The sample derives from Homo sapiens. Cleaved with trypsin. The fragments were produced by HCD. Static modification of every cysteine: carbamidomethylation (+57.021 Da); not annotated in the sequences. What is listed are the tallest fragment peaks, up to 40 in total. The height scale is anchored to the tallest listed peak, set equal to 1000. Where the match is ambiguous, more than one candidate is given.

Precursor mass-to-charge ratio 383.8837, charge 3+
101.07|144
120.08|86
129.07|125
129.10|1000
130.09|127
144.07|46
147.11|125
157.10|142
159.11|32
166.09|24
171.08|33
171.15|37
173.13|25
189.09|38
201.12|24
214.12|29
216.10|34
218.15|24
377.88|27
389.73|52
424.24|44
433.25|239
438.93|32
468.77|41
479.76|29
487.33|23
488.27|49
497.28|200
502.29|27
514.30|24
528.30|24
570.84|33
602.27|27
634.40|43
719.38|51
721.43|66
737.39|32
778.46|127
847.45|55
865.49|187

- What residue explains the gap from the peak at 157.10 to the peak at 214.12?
  The residue mass of glycine (G) is 57.02, which matches the gap of 57.02.

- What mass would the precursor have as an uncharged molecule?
  It comes to 1148.629 Da, via (m/z − 1.00728) × 3.

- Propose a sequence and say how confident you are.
  GVGASGSFRLAK
Confidence in the match: confident

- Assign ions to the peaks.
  {"a2": 129.10, "y8++": 433.25, "y10++": 497.28, "y8": 865.49, "int. GA-CO": 101.07, "b2": 157.10, "y1-NH3": 130.09, "y7": 778.46, "y1": 147.11, "int. GA": 129.07, "F immonium": 120.08, "y6": 721.43, "y7++": 389.73, "y10-H2O++": 488.27, "y8-H2O++": 424.24, "y5": 634.40, "y9++": 468.77, "int. GAS": 216.10, "b3": 214.12, "prec-H2O+++": 377.88, "y2-NH3": 201.12, "y2": 218.15, "y4": 487.33}

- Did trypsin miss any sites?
  Count: 1. Location: after R9.